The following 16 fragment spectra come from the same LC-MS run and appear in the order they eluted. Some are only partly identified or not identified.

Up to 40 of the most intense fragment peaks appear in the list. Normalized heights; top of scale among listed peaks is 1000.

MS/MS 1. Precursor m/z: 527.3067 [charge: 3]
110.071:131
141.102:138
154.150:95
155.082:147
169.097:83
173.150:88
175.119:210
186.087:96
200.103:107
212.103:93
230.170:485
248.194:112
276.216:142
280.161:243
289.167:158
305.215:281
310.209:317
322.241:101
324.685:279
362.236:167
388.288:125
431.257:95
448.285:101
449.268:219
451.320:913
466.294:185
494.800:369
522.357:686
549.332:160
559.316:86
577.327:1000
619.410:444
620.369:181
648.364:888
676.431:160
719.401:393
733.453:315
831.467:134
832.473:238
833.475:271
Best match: [TMTpro]-GSQAAQGGPAK[TMTpro]
Certainty: very strong, 99%
Molecular formula: C55[13C]14H116N16[15N]4O21
Calculated monoisotopic mass: 1578.8975 Da
Protein match: Calcium/calmodulin-dependent protein kinase kinase 1 (CAMKK1, Q8N5S9)
Location: 178-188
Protein's organism: Homo sapiens
Order not shown by the fragments: none
Identified fragments: 141.10 int PA-CO, 155.08 int GP, 169.10 int PA, 186.09 int QG, 200.10 int QA, 212.10 int GGP, 305.22 cleaved tag, 310.21 y3^2+, 362.24 b1, 431.26 y6^2+, 449.27 b2, 451.32 y1, 522.36 y2, 549.33 a3, 559.32 b3-H2O, 577.33 b3, 619.41 y3, 620.37 a4, 648.36 b4, 676.43 y4, 719.40 b5, 733.45 y5

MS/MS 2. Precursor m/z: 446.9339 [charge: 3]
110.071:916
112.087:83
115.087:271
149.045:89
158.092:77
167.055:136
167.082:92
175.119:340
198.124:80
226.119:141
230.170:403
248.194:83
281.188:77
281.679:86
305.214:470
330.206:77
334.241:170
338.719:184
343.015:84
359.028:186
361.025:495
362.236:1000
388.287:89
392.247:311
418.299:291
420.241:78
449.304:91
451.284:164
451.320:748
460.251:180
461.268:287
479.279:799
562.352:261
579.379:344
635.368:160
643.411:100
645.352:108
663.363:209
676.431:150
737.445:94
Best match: [TMTpro]-SSPSPQK[TMTpro]
Certainty: very strong, 99%
Molecular formula: C46[13C]14H101N11[15N]4O18
Calculated monoisotopic mass: 1337.7800 Da
Order not shown by the fragments: P3-S4
Identified fragments: 281.68 y2-NH3^2+, 305.21 cleaved tag, 330.21 y3-NH3^2+, 338.72 y3^2+, 392.25 b1, 451.28 a2, 451.32 y1, 461.27 b2-H2O, 479.28 b2, 562.35 y2-NH3, 579.38 y2, 635.37 a4, 645.35 b4-H2O, 663.36 b4, 676.43 y3

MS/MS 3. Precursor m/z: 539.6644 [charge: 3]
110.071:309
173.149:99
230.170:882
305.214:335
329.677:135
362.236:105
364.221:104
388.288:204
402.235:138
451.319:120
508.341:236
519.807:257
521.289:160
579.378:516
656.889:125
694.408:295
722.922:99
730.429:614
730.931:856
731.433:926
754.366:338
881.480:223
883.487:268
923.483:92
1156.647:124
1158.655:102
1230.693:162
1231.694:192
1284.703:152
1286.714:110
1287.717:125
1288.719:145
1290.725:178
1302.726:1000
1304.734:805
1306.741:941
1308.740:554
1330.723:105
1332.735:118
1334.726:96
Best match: [TMTpro]-GK[TMTpro]EDAGK[TMTpro]
Certainty: strong, 90%
Molecular formula: C52[13C]21H124N12[15N]6O21
Calculated monoisotopic mass: 1615.9715 Da
Protein match: Protein RER1 (RER1, O15258)
Location: 186-192
Protein's organism: Homo sapiens
Order not shown by the fragments: K2-E3
Identified fragments: 305.21 cleaved tag, 362.24 b1, 451.32 y1, 508.34 y2, 519.81 b4^2+, 579.38 y3, 694.41 y4

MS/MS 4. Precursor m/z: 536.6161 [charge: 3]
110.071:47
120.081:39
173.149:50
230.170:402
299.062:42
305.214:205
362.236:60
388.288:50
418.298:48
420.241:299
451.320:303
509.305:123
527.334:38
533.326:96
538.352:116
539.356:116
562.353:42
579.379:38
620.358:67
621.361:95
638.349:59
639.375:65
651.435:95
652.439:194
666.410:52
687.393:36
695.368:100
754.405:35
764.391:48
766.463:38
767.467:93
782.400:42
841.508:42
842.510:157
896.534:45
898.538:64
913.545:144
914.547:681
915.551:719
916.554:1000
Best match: [TMTpro]-GFEGSC[Carbamidomethyl]SQK[TMTpro]
Certainty: very strong, 99%
Molecular formula: C56[13C]14H112N14[15N]4O22S
Calculated monoisotopic mass: 1606.8270 Da
Protein match: 17S U2 SnRNP complex component HTATSF1 (HTATSF1, O43719)
Location: 475-483
Protein's organism: Homo sapiens
Order not shown by the fragments: none
Identified fragments: 120.08 imm(F), 305.21 cleaved tag, 362.24 b1, 451.32 y1, 509.31 b2, 562.35 y2-NH3, 579.38 y2, 638.35 b3, 666.41 y3, 695.37 b4, 754.41 a5, 764.39 b5-H2O, 782.40 b5

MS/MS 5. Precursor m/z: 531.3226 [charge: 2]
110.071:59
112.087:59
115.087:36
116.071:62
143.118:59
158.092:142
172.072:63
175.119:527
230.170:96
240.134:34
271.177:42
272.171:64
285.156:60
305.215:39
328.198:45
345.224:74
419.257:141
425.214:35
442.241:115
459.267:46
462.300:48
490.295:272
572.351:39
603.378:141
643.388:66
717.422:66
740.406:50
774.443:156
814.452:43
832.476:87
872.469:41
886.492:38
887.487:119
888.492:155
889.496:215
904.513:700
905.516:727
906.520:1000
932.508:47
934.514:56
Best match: [TMTpro]-NALNGIR
Certainty: very strong, 99%
Molecular formula: C39[13C]7H81N13[15N]2O13
Calculated monoisotopic mass: 1060.6314 Da
Order not shown by the fragments: none
Identified fragments: 112.09 imm(R-NH3), 158.09 y1-NH3, 175.12 y1, 271.18 y2-NH3, 285.16 int LNG, 305.22 cleaved tag, 328.20 y3-NH3, 345.22 y3, 419.26 b1, 442.24 y4-NH3, 459.27 y4, 462.30 a2, 490.30 b2, 572.35 y5, 603.38 b3, 643.39 y6, 717.42 b4, 774.44 b5

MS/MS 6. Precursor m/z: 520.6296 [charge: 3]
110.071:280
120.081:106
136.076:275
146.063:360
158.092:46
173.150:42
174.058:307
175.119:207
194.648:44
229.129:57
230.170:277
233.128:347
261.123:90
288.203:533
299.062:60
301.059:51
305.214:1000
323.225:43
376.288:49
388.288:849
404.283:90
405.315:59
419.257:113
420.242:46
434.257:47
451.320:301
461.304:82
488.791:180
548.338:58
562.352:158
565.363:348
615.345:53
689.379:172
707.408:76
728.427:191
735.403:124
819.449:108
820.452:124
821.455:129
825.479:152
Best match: [Acetyl]-MEK[TMTpro]PYNK[TMTpro]
Certainty: very strong, 99%
Molecular formula: C58[13C]14H116N12[15N]4O19S
Calculated monoisotopic mass: 1558.8674 Da
Order not shown by the fragments: E2-K3
Identified fragments: 136.08 imm(Y), 146.06 a1, 174.06 b1, 305.21 cleaved tag, 451.32 y1, 548.34 y2-NH3, 565.36 y2, 707.41 a3, 728.43 y3, 735.40 b3, 825.48 y4

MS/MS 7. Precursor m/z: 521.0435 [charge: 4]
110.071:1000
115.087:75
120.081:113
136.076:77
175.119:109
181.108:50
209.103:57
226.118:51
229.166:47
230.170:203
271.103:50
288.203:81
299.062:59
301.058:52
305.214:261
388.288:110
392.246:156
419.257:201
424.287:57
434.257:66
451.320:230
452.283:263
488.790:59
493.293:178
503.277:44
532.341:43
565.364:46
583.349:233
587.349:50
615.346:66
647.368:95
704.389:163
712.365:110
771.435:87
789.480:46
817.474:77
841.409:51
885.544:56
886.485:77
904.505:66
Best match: [TMTpro]-FMEEENK[TMTpro]NK[TMTpro]
Certainty: very strong, 99%
Molecular formula: C73[13C]21H152N16[15N]6O27S
Calculated monoisotopic mass: 2080.1445 Da
Protein match: Filamin-A-interacting protein 1 (FILIP1, Q7Z7B0)
Location: 755-763
Protein's organism: Homo sapiens
Order not shown by the fragments: M2-E3, E5-K7
Identified fragments: 120.08 imm(F), 305.21 cleaved tag, 424.29 a1, 451.32 y1, 452.28 b1, 565.36 y2, 712.37 b3, 841.41 b4

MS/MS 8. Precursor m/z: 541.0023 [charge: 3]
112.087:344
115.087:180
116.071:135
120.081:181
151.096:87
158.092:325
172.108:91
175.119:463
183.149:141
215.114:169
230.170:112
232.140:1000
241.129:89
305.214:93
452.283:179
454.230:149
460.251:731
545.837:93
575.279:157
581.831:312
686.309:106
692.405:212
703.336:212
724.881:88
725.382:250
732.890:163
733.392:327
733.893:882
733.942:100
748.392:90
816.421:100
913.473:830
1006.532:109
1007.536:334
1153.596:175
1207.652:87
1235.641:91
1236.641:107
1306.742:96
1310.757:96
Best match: [TMTpro]-APDK[TMTpro]EAILR
Certainty: weak, 55%
Also possible: [TMTpro]-LVK[TMTpro]PDDIGR, very weak, 20%; another sequence or form, very weak, 25%
The evidence is split between these peptides.
Identified fragments, taking the likeliest candidate: 112.09 imm(R-NH3), 158.09 y1-NH3, 175.12 y1, 305.21 cleaved tag
Likely interfering peptide: [TMTpro]-FTRPLQDVEGR/3 at m/z 541.31, with 232.14 y2, 460.25 y4, 575.28 y5, 703.34 y6, 816.42 y7, 913.47 y8

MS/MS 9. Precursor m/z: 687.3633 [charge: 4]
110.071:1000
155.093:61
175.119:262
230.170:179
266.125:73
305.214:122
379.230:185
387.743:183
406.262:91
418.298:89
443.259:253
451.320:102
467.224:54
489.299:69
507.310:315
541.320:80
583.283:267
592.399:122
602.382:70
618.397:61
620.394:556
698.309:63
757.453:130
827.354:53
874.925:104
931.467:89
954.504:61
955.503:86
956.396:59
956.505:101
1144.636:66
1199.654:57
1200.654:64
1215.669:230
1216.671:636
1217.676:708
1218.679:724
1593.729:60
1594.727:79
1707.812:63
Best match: [TMTpro]-TTIHQLTMQK[TMTpro]EEDTSGYR
Certainty: very strong, 99%
Molecular formula: C105[13C]14H194N28[15N]4O39S
Calculated monoisotopic mass: 2745.4253 Da
Protein match: Desmoplakin (DSP, P15924)
Location: 1375-1392
Protein's organism: Homo sapiens
Order not shown by the fragments: T7-K10, T14-Y17
Identified fragments: 110.07 imm(H), 175.12 y1, 266.13 int HQ, 305.21 cleaved tag, 379.23 b4^2+, 406.26 b1, 443.26 b5^2+, 489.30 b2-H2O, 507.31 b2, 541.32 b7-H2O^2+, 583.28 y5, 592.40 a3, 602.38 b3-H2O, 620.39 b3, 698.31 y6, 757.45 b4, 827.35 y7, 874.93 y12^2+, 931.47 y13^2+, 956.40 y8

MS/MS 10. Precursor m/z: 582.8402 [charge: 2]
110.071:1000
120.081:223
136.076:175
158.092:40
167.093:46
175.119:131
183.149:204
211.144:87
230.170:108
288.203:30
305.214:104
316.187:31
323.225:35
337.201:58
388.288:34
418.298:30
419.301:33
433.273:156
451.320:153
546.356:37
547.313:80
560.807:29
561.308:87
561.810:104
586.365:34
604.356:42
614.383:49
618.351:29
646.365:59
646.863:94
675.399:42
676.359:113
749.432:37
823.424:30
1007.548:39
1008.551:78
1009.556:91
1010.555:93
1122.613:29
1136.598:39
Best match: [TMTpro]-ELVALC[Carbamidomethyl]R
Certainty: weak, 60%
Also possible: [TMTpro]-QLENSLR via the M+1 peak, very weak, 10%; another sequence or form, very weak, 30%
The evidence is split between these peptides.
Identified fragments, taking the likeliest candidate: 158.09 y1-NH3, 175.12 y1, 305.21 cleaved tag, 618.35 y5

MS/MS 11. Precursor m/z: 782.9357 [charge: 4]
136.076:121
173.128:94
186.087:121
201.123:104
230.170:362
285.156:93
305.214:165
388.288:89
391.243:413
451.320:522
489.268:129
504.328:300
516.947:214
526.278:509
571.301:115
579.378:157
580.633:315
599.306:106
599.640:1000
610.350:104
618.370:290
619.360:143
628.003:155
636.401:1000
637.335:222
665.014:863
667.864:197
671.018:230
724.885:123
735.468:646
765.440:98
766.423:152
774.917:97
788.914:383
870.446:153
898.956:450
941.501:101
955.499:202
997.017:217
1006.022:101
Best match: [TMTpro]-ETHK[TMTpro]DDGGQYGITVANVVGQK[TMTpro]
Certainty: very strong, 99%
Molecular formula: C118[13C]21H225N31[15N]6O43
Calculated monoisotopic mass: 3127.7084 Da
Protein match: Titin (TTN, Q8WZ42)
Location: 24218-24238
Protein's organism: Homo sapiens
Order not shown by the fragments: E1-D5, V14-V17
Identified fragments: 136.08 imm(Y), 173.13 int TV-CO, 186.09 int GQ, 201.12 int TV, 285.16 int VAN, 305.21 cleaved tag, 451.32 y1, 526.28 b9^3+, 579.38 y2, 580.63 b10^3+, 599.64 b11^3+, 610.35 b5^2+, 636.40 y3, 637.34 b12^3+, 667.86 b6^2+, 671.02 b13^3+, 724.89 b8^2+, 735.47 y4, 788.91 b9^2+, 870.45 b10^2+, 898.96 b11^2+, 955.50 b12^2+, 997.02 b13-H2O^2+, 1006.02 b13^2+

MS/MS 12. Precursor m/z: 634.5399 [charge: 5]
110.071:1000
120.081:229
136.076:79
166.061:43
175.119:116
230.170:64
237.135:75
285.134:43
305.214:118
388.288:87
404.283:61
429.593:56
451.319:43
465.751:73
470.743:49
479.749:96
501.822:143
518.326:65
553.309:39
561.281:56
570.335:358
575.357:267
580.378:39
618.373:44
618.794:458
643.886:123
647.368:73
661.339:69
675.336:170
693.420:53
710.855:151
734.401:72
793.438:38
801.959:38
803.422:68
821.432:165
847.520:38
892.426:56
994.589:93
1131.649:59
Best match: [TMTpro]-VNESSHYDLAFTDVHFK[TMTpro]PGQIR
Certainty: very strong, 99%
Molecular formula: C131[13C]14H220N34[15N]4O41
Calculated monoisotopic mass: 3167.6649 Da
Protein match: Tripeptidyl-peptidase 2 (TPP2, P29144)
Location: 639-660
Protein's organism: Homo sapiens
Order not shown by the fragments: F11-D13, P18-I21
Identified fragments: 110.07 imm(H), 120.08 imm(F), 136.08 imm(Y), 175.12 y1, 237.14 int VH, 285.13 int HF, 305.21 cleaved tag, 404.28 b1, 429.59 y8^3+, 470.74 b6-H2O^2+, 479.75 b6^2+, 501.82 y6^2+, 518.33 b2, 553.31 y5-NH3, 561.28 b7^2+, 570.34 y5, 575.36 y7^2+, 580.38 int FK[TMTpro], 618.79 b8^2+, 643.89 y8^2+, 647.37 b3, 675.34 b9^2+, 693.42 y9^2+, 710.86 b10^2+, 734.40 b4, 793.44 a5, 803.42 b5-H2O, 821.43 b5, 892.43 b13^2+

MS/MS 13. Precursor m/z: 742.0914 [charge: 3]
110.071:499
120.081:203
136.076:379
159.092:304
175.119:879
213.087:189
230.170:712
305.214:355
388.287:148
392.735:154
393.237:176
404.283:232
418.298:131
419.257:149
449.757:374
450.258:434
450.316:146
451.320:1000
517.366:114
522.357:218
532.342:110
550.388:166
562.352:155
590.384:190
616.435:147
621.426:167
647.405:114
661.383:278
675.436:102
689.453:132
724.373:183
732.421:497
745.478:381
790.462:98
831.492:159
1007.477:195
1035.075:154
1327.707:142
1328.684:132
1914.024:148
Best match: [TMTpro]-VSAVEVWGK[TMTpro]EENLR
Certainty: strong, 90%
Molecular formula: C87[13C]14H164N22[15N]4O29
Calculated monoisotopic mass: 2223.2509 Da
Protein match: Kinesin-like protein KIF26B (KIF26B, Q2KJY2)
Location: 595-608
Protein's organism: Homo sapiens
Order not shown by the fragments: S2-A3, V4-E5, V6-L13
Identified fragments: 159.09 imm(W), 175.12 y1, 305.21 cleaved tag, 404.28 b1, 562.35 b3, 790.46 b5

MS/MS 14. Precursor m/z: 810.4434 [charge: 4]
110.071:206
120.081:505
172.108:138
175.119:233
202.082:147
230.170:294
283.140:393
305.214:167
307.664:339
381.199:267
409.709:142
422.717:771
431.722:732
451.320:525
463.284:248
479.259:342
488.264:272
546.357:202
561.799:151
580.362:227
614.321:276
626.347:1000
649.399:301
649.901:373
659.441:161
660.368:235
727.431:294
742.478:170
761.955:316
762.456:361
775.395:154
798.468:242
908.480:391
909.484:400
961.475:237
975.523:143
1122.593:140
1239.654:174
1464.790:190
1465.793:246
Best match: [TMTpro]-AVQTRPVLQPQPGSLNSSIWDGSEVLR
Certainty: weak, 60%
Also possible: another sequence or form, weak, 40%
Identified fragments: 175.12 y1, 305.21 cleaved tag, 649.40 b9^2+, 649.90 b9^2+ isotope, 660.37 y6, 761.96 b11^2+, 762.46 b11^2+ isotope, 775.40 y7, 961.48 y8
Likely interfering peptide: [TMTpro]-DGHFTLFAPTNEAFEK[TMTpro]/3 at m/z 811.43, with 451.32 y1, 580.36 y2, 614.32 b3, 727.43 y3, 798.47 y4, 975.52 b6, 1122.59 b7, 1239.65 y8

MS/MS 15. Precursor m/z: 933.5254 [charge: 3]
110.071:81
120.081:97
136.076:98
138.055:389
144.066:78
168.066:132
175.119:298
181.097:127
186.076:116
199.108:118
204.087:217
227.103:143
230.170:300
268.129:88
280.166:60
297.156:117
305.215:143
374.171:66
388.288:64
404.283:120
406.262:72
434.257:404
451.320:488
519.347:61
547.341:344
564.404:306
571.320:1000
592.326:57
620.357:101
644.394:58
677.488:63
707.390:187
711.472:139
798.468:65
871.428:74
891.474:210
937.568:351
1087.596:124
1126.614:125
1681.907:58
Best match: [TMTpro]-ELPPGVEELLNK[TMTpro]GQDPLADR
Certainty: strong, 90%
Molecular formula: C111[13C]14H206N28[15N]4O39
Calculated monoisotopic mass: 2797.5471 Da
Protein match: Major vault protein (MVP, Q14764)
Location: 418-437
Protein's organism: Homo sapiens
Order not shown by the fragments: P4-G5, V6-K12, G13-D15, P16-L17, A18-D19
Identified fragments: 175.12 y1, 181.10 y3^2+, 305.22 cleaved tag, 406.26 a1, 434.26 b1, 519.35 a2, 547.34 b2, 571.32 y5, 644.39 b3, 798.47 b5, 871.43 y8, 1126.61 y18^2+

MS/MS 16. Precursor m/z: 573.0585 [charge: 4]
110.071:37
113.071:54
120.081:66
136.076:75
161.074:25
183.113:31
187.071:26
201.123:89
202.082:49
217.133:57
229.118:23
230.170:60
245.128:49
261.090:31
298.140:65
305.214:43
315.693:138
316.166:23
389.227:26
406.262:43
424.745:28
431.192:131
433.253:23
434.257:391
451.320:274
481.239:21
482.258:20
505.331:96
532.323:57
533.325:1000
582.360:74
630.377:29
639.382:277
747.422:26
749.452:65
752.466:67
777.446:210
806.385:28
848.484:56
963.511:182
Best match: [TMTpro]-EVPFADLSNMEIGMK[TMTpro]
Certainty: very strong, 99%
Molecular formula: C89[13C]14H167N19[15N]4O30S2
Calculated monoisotopic mass: 2288.2042 Da
Protein match: Scaffold protein ILK (ILK, Q13418)
Location: 389-403
Protein's organism: Homo sapiens
Order not shown by the fragments: L7-E11
Identified fragments: 120.08 imm(F), 183.11 int LS-H2O, 187.07 int AD, 201.12 int LS, 202.08 int SN, 217.13 int PF-CO, 229.12 int DL, 245.13 int PF, 261.09 int ME, 305.21 cleaved tag, 316.17 int PFA, 406.26 a1, 431.19 int PFAD, 434.26 b1, 451.32 y1, 505.33 a2, 533.33 b2, 582.36 y2, 630.38 b3, 639.38 y3, 749.45 a4, 752.47 y4, 777.45 b4, 848.48 b5, 963.51 b6

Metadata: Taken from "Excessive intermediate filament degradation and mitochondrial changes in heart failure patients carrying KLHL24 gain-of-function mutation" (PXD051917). Organism of origin: Homo sapiens. The study asks how a gain-of-function mutation in the ubiquitin ligase adaptor KLHL24 causes heart failure. It compares patient-derived induced pluripotent stem cell cardiomyocytes carrying the mutation with gene-repaired isogenic controls by TMT proteomics, and patient left ventricle tissue with control tissue by label-free proteomics. Digested with trypsin. Mass spectrometer: Orbitrap Exploris 480. Fragmentation method: HCD.